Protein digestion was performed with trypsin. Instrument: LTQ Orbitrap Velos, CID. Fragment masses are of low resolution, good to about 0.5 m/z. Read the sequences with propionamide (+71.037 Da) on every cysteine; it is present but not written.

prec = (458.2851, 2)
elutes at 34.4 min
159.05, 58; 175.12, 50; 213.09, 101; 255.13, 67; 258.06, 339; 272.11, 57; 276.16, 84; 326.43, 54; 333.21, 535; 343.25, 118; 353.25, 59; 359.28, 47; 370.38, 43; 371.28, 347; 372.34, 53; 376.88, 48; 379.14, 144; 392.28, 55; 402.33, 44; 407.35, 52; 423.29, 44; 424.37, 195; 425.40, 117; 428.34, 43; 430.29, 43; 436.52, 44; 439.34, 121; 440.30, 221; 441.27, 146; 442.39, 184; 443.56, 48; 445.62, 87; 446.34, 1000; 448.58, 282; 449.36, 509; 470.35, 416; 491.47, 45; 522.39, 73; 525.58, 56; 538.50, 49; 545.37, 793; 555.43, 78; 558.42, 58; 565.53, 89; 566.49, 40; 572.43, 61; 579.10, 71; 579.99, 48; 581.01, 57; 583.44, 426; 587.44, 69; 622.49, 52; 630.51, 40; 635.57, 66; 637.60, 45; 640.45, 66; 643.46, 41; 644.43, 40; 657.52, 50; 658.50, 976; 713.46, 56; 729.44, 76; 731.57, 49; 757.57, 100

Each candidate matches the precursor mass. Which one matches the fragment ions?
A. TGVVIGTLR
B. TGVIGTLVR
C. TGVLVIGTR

Pick C, TGVLVIGTR. Matches (b and y ions) = 9 for A, 10 for B and 15 for C.

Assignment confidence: confident
Assigned peaks: 159.05 -> b2; 175.12 -> y1; 258.06 -> b3; 276.16 -> y2; 333.21 -> y3; 343.25 -> a4; 353.25 -> b4-H2O; 371.28 -> b4; 372.34 -> b4 M+1; 428.34 -> y4-H2O; 442.39 -> a5; 446.34 -> y4; 449.36 -> parent-H2O++; 470.35 -> b5; 545.37 -> y5; 555.43 -> a6; 583.44 -> b6; 622.49 -> b7-H2O; 658.50 -> y6; 713.46 -> a8; 757.57 -> y7